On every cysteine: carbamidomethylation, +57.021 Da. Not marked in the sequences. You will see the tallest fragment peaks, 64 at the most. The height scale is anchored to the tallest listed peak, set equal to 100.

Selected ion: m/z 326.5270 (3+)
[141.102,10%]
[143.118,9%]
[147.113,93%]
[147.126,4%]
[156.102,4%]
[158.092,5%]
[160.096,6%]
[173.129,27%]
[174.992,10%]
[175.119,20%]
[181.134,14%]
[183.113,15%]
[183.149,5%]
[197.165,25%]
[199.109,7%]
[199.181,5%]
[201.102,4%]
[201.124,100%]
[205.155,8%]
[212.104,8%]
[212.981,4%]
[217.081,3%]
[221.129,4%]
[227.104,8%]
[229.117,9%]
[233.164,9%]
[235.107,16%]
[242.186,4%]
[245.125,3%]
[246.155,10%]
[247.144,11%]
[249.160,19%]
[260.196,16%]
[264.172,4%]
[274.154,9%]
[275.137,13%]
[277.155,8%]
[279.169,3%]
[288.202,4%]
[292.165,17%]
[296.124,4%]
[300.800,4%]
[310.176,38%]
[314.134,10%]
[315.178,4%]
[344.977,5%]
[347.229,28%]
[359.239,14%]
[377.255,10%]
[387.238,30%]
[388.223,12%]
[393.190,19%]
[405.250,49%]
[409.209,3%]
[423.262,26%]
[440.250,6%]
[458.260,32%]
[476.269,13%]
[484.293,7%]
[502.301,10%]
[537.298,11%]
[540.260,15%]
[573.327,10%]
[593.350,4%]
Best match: KYLPESLK [confident]
PTMs: none | Theoretical neutral mass: 976.5593 Da
Annotated peaks:
y1: 147.11
y2-18: 242.19
y2: 260.20
a2: 264.17
b2-18: 274.15
b2-17: 275.14
b2: 292.17
internal PES-18: 296.12
internal PES: 314.13
y3: 347.23
a3: 377.26
b3-18: 387.24
b3-17: 388.22
b3: 405.25
y4-18: 458.26
y4: 476.27
b4-18: 484.29
b4: 502.30
y5: 573.33

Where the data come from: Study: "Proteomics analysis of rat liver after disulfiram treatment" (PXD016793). Organism of origin: Rattus norvegicus. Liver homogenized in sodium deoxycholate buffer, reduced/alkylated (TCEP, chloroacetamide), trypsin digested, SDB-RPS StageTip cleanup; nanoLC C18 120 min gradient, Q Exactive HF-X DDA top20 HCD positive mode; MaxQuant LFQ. Sample conditions: strain: Sprague-Dawley; material: liver; treatment: disulfiram; dose: 100 mg/kg body weight; medium: standard diet; time: 12 weeks. The proteins had been digested by trypsin. Fragment ions were generated by HCD.